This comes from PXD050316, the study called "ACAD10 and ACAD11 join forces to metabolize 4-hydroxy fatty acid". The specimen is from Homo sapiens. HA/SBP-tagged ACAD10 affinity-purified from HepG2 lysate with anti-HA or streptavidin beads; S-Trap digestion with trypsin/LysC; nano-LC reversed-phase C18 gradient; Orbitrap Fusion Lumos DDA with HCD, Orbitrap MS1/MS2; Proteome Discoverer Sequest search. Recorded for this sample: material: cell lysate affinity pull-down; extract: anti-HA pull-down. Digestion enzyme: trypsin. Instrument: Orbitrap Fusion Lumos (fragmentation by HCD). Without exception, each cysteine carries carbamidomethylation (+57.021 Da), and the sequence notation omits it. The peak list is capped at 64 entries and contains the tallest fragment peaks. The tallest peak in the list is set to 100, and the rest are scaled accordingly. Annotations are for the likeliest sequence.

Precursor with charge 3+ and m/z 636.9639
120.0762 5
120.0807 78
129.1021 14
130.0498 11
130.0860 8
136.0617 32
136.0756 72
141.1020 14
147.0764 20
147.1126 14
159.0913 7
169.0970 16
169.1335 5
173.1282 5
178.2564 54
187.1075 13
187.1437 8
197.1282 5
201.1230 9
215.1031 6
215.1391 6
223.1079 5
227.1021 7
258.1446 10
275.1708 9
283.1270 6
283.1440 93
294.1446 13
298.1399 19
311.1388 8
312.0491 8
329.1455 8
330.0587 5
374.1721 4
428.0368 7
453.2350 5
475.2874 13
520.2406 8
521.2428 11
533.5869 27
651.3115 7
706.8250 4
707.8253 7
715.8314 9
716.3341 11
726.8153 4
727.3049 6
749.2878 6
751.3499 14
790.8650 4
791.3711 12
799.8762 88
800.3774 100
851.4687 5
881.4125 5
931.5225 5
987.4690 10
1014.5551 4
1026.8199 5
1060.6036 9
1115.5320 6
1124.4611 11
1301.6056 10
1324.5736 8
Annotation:
ion	m/z
y13++ 13C	800.3774
a2	283.1440
y13++	799.8762
Imm-F	120.0807
Imm-Y	136.0756
y13+++	533.5869
y5-NH3++	298.1399
internal PA	169.0970
y1	147.1126
y12++	751.3499
internal PA-CO	141.1020
y1-H2O	129.1021
y4	475.2874
y11++ 13C	716.3341
y2-NH3	258.1446
y8	987.4690
y10	1301.6056
y2	275.1708
y11++	715.8314
internal SL	201.1230
b2	311.1388
y1-NH3	130.0860
Imm-W	159.0913
y10++	651.3115
internal PAEWQD	727.3049
y9	1115.5320
y14++	881.4125
internal SL-CO	173.1282
y13-H2O++	790.8650
y11-H2O++	706.8250
Match: FYPAEWQDFLDSLQK + a sodium ion in place of a proton (+21.982 Da) (site open)
Estimated probability: 0.90
Organism: Homo sapiens; Measured neutral mass: 1907.870 Da